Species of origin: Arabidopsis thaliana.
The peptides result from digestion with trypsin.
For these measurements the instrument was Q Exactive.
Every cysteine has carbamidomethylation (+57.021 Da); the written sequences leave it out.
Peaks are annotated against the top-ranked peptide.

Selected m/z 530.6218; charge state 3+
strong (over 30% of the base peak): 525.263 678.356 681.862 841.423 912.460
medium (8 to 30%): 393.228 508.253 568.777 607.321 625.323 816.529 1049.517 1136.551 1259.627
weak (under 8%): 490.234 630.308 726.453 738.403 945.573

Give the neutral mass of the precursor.
1588.844 Da, i.e. (m/z − 1.00728) × 3.

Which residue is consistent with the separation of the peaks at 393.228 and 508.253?
That is a gap of 115.025, so it matches aspartate (D) (residue mass 115.027).

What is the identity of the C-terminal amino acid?
Arginine, i.e. R.

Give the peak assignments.
y3 +AFR	393.228
y4 +D	508.253
y5 +V	607.321
y6 +A	678.356
y7 +Y	841.423
y8 +A	912.460
y9 +H	1049.517
y9++	525.263
y10 +S	1136.551
y10++	568.777
y11++ +L	625.323
y12++ +L	681.862
y13++ +L	738.403

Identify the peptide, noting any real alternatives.
NLLLSHAYAVDAFR
Confidence: high, 99%

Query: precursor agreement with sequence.
The error is +4.6 ppm, given a calculated m/z of 530.6193.